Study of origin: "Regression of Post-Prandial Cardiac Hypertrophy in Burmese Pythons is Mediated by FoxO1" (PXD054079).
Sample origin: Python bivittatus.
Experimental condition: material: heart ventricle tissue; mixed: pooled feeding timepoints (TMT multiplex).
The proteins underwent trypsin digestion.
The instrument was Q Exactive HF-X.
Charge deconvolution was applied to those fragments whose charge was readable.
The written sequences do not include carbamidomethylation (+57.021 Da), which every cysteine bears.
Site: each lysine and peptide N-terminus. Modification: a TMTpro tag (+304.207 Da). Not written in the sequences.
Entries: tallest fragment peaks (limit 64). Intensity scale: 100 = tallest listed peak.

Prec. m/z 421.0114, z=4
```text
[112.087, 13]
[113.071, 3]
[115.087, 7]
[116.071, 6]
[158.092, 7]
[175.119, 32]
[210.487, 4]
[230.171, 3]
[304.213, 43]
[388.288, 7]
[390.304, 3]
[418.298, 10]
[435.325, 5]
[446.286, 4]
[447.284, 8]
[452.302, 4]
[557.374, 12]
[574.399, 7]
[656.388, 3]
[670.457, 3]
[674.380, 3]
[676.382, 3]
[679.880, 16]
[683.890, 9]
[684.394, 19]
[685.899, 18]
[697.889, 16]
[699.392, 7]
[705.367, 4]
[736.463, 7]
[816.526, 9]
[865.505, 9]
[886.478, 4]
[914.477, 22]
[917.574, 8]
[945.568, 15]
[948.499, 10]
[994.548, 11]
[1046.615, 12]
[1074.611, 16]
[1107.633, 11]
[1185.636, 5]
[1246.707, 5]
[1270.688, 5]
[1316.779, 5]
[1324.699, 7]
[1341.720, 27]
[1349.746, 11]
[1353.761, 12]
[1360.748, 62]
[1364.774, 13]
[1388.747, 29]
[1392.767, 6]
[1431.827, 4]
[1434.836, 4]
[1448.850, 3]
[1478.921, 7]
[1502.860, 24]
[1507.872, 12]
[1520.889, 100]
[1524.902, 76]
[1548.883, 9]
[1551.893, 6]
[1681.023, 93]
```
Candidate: LRLEEEKR, 99%
Molecular formula: C61[13C]14H131N17[15N]4O21 | Monoisotopic mass: 1680.0179 Da | Intensity explained: 35% | Observed mass: 1680.016 Da | Order taken from the database: none
Fragment matches:
```text
[112.087, 13] imm. R-NH3
[113.071, 3] n/a
[115.087, 7] n/a
[116.071, 6] n/a
[158.092, 7] y1-NH3
[175.119, 32] y1
[210.487, 4] n/a
[230.171, 3] n/a
[304.213, 43] y2 2+
[388.288, 7] n/a
[390.304, 3] a1
[418.298, 10] b1
[435.325, 5] n/a
[446.286, 4] n/a
[447.284, 8] n/a
[452.302, 4] n/a
[557.374, 12] b2-NH3
[574.399, 7] b2
[656.388, 3] n/a
[670.457, 3] b3-NH3
[674.380, 3] n/a
[676.382, 3] n/a
[679.880, 16] n/a
[683.890, 9] n/a
[684.394, 19] n/a
[685.899, 18] n/a
[697.889, 16] n/a
[699.392, 7] n/a
[705.367, 4] n/a
[736.463, 7] y3
[816.526, 9] b4
[865.505, 9] y4
[886.478, 4] n/a
[914.477, 22] n/a
[917.574, 8] a5
[945.568, 15] b5
[948.499, 10] n/a
[994.548, 11] y5
[1046.615, 12] a6
[1074.611, 16] b6
[1107.633, 11] y6
[1185.636, 5] n/a
[1246.707, 5] y7-NH3
[1270.688, 5] n/a
[1316.779, 5] n/a
[1324.699, 7] n/a
[1341.720, 27] n/a
[1349.746, 11] n/a
[1353.761, 12] n/a
[1360.748, 62] n/a
[1364.774, 13] n/a
[1388.747, 29] n/a
[1392.767, 6] n/a
[1431.827, 4] n/a
[1434.836, 4] n/a
[1448.850, 3] n/a
[1478.921, 7] n/a
[1502.860, 24] n/a
[1507.872, 12] n/a
[1520.889, 100] n/a
[1524.902, 76] n/a
[1548.883, 9] n/a
[1551.893, 6] n/a
[1681.023, 93] parent
```